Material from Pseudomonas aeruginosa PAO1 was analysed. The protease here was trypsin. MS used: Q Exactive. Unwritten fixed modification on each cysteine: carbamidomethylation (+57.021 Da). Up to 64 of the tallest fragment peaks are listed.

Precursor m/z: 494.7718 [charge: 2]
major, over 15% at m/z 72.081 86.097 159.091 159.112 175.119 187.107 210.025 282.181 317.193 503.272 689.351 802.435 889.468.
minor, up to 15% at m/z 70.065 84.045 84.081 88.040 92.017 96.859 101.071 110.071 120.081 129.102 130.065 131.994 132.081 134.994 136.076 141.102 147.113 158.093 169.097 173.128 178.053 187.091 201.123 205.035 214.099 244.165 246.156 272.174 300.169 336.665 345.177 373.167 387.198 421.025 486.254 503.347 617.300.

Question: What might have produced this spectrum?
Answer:
#1 VSLWWAAR [near certain]

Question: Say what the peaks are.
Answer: y1 at 175.119 | y2 at 246.156 | y3 at 317.193 | y4 at 503.272 | y5 at 689.351 | y5++ at 345.177 | y6 at 802.435 | y7 at 889.468 | b2 at 187.107 | y1-NH3 at 158.093 | y3-NH3 at 300.169 | y5-NH3++ at 336.665 | b2-H2O at 169.097 | b3-H2O at 282.181 | a2 at 159.112 | p-NH3++ at 486.254 | int(SL-CO) at 173.128 | int(SL) at 201.123 | int(WW) at 373.167 | immonium V at 72.081 | immonium L/I at 86.097 | immonium W at 159.091

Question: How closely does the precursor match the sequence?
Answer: The m/z calculates to 494.7718, so the error is 0.0 ppm.

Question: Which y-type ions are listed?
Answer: y1, y2, y3, y4, y5, y6 and y7.